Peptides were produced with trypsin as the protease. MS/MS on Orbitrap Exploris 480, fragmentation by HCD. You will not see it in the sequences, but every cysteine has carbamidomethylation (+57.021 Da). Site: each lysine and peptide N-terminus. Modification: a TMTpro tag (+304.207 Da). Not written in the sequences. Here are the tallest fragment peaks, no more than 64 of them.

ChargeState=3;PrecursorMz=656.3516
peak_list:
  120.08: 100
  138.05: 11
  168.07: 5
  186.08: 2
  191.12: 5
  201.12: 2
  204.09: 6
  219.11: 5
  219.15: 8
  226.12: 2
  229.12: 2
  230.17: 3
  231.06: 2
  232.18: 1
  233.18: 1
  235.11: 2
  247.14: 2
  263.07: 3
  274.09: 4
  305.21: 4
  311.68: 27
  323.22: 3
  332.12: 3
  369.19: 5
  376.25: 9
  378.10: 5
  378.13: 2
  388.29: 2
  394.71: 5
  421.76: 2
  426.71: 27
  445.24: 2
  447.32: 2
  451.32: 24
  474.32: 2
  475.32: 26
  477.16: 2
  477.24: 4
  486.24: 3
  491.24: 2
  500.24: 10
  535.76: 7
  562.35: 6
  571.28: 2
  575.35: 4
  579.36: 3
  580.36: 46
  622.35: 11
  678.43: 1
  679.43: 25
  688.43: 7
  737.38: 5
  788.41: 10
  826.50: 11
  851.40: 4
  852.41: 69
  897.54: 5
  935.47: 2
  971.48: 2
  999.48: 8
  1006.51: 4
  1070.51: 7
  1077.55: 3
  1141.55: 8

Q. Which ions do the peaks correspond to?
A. 120.08 imm(F), 191.12 int. FA-CO, 201.12 int. VE-CO, 219.11 int. FA, 219.15 int. FV-CO, 229.12 int. VE, 231.06 int. DD, 247.14 int. FV, 263.07 int. M(+15.99)D, 305.21 cleaved tag, 376.25 b1, 378.10 int. M(+15.99)DD, 378.13 int. DDF, 447.32 a2, 451.32 y1, 475.32 b2, 477.16 int. VM(+15.99)DD, 562.35 y2-H2O, 580.36 y2, 622.35 b3, 679.43 y3, 737.38 b4, 788.41 b5-CH4SO, 826.50 y4, 852.41 b5, 897.54 y5, 935.47 b6-CH4SO, 971.48 a6, 999.48 b6, 1006.51 b7-CH4SO, 1070.51 b7, 1077.55 b8-CH4SO, 1141.55 b8

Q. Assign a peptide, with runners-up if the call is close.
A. AVM(+15.99)DDFAAFVEK (99%)

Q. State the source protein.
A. Albumin (ALB, P02768), residues 570 to 581.